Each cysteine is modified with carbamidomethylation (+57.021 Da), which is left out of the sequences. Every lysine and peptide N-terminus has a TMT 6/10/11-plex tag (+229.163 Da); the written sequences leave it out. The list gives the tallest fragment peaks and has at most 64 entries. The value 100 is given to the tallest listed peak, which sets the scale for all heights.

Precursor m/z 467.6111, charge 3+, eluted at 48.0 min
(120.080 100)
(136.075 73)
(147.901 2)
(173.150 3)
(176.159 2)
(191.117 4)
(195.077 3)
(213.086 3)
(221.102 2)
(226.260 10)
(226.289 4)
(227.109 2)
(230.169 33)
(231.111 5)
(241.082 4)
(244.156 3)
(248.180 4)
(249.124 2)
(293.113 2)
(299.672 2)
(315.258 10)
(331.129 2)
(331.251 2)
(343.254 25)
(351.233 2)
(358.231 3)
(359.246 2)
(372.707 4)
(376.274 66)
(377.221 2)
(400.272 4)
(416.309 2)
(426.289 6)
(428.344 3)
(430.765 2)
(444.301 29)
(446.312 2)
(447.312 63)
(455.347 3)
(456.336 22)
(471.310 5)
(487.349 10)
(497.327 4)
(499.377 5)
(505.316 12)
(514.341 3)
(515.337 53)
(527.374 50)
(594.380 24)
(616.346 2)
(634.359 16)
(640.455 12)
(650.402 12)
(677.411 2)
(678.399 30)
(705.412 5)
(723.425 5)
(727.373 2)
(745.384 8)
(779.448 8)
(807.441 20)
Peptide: LTAYEFAK
Probability correct: 0.99
PTMs: only the fixed ones | Calculated mass: 1399.8117 Da | Error: -0.2 ppm | Order taken from the database: none
Peak annotations:
(120.080 100) <F immonium>
(136.075 73) <Y immonium>
(147.901 2) <none>
(173.150 3) <none>
(176.159 2) <none>
(191.117 4) <none>
(195.077 3) <none>
(213.086 3) <none>
(221.102 2) <none>
(226.260 10) <none>
(226.289 4) <none>
(227.109 2) <none>
(230.169 33) <whole tag>
(231.111 5) <none>
(241.082 4) <none>
(244.156 3) <none>
(248.180 4) <none>
(249.124 2) <none>
(293.113 2) <YE internal>
(299.672 2) <none>
(315.258 10) <a1>
(331.129 2) <none>
(331.251 2) <none>
(343.254 25) <b1>
(351.233 2) <none>
(358.231 3) <none>
(359.246 2) <y1-17>
(372.707 4) <none>
(376.274 66) <y1>
(377.221 2) <none>
(400.272 4) <none>
(416.309 2) <a2>
(426.289 6) <b2-18>
(428.344 3) <none>
(430.765 2) <none>
(444.301 29) <b2>
(446.312 2) <none>
(447.312 63) <y2>
(455.347 3) <none>
(456.336 22) <none>
(471.310 5) <none>
(487.349 10) <none>
(497.327 4) <b3-18>
(499.377 5) <none>
(505.316 12) <none>
(514.341 3) <none>
(515.337 53) <b3>
(527.374 50) <none>
(594.380 24) <y3>
(616.346 2) <none>
(634.359 16) <none>
(640.455 12) <none>
(650.402 12) <a4>
(677.411 2) <none>
(678.399 30) <b4>
(705.412 5) <y4-18>
(723.425 5) <y4>
(727.373 2) <none>
(745.384 8) <none>
(779.448 8) <a5>
(807.441 20) <b5>

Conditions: The sample was prepared from Homo sapiens. Proteolysis: trypsin. Spectra from Orbitrap Fusion, fragmentation method HCD.